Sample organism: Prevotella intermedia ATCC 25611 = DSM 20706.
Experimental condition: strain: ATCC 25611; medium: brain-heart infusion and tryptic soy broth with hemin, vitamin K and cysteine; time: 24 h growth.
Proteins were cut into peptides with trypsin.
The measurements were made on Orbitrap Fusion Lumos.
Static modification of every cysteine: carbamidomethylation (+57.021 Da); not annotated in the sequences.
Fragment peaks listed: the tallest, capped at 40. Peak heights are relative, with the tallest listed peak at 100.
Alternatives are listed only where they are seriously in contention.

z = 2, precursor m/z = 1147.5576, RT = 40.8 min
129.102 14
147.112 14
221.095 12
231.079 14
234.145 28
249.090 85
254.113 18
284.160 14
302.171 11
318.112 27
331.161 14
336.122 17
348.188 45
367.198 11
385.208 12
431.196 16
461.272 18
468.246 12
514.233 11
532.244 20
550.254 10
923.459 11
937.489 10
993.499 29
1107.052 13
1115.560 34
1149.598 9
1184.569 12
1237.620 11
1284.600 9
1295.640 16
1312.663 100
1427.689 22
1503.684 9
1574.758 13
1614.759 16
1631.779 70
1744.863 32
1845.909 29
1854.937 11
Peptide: M(+15.99)TSLTLGFDYRPGQSYINSK
Match probability: 99%
Chemical formula: C101H156N26O33S | Monoisotopic mass: 2293.1049 Da | Precursor error: -1.8 ppm | Intensity explained: 88% | Bonds covered: 14 of 19 | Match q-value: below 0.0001 | Neutral mass: 2293.101 Da
Fragment ions: y1 at 147.112 | y2 at 234.145 | y3 at 348.188 | y4 at 461.272 | y9 at 993.499 | y10 at 1149.598 | y11 at 1312.663 | y12 at 1427.689 | y13 at 1574.758 | y14 at 1631.779 | y15 at 1744.863 | y16 at 1845.909 | y16++ at 923.459 | b2 at 249.090 | b3 at 336.122 | b5 at 550.254 | y1-H2O at 129.102 | y3-NH3 at 331.161 | y11-NH3 at 1295.640 | y14-NH3 at 1614.759 | b2-H2O at 231.079 | b3-H2O at 318.112 | b4-CH4SO at 385.208 | b4-H2O at 431.196 | b5-H2O at 532.244 | b11-CH4SO at 1237.620 | b11-NH3 at 1284.600 | a2 at 221.095 | parent-CH4SO++ at 1115.560 | internal TSL-H2O at 284.160 | internal TSL at 302.171